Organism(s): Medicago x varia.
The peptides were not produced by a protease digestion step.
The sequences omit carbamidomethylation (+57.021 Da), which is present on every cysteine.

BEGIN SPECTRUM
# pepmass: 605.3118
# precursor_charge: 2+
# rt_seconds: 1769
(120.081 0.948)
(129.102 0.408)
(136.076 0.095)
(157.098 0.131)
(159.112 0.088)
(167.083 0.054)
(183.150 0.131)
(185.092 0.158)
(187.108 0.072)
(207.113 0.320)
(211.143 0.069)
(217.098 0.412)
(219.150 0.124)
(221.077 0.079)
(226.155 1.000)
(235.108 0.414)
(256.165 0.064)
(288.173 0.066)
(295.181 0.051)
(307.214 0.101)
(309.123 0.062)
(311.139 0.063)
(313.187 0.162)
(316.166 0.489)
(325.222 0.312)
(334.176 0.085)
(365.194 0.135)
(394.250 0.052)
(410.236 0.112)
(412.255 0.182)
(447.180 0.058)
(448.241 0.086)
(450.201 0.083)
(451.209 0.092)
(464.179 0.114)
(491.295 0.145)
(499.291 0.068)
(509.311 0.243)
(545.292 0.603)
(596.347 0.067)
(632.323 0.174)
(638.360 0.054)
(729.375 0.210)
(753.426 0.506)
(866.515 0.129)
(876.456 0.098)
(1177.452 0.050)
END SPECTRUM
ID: FSVFPSPKVSD [high, 99%]
Mods: none; Formula: C57H84N12O17; Calculated monoisotopic mass: 1208.6077 Da; Mass error: +1.1 ppm; Matched intensity: 70%; Precursor neutral mass: 1208.609 Da; Residues whose order the peaks leave open: F1-S2, K8-V9, S10-D11
Explained peaks:
221.077,y2
448.241,y4
545.292,y5
632.323,y6
729.375,y7
365.194,y7^2
876.456,y8
235.108,b2
334.176,b3
217.098,b2-18
316.166,b3-18
207.113,a2
157.098,int(PS-28)
159.112,int(SV-28)
167.083,int(PS-18)
185.092,int(PS)
187.108,int(SV)
226.155,int(PK)
313.187,int(SPK)
325.222,int(PKV)
412.255,int(SPKV)
509.311,int(PSPKV)
120.081,immonium F